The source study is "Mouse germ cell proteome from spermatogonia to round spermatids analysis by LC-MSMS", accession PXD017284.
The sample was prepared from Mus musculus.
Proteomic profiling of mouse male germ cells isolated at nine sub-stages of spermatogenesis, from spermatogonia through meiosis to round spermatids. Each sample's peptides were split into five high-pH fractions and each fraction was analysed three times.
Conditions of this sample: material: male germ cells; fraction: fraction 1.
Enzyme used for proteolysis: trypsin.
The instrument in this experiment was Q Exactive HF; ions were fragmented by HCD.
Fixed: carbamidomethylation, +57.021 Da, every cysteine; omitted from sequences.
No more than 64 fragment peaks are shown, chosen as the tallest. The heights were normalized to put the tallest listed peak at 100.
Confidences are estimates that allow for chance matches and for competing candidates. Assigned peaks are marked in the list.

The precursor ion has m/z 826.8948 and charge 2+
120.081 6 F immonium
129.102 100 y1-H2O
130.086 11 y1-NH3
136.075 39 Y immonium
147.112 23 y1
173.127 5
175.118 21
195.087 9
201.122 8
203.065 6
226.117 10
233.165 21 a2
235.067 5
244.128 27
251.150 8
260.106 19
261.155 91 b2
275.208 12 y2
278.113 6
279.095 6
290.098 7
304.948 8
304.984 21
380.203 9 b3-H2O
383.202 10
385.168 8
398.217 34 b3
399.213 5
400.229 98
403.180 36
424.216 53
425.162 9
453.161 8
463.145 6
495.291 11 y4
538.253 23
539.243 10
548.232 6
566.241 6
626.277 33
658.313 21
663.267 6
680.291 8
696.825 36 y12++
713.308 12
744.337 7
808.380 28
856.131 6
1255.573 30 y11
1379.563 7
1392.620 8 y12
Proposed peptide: FIHGSKEDEDGYKK
Est. probability: 0.90
PTMs: none | Calculated monoisotopic mass: 1651.7842 Da | Error: -5.5 ppm | Matched intensity: 43% | Organism: Mus musculus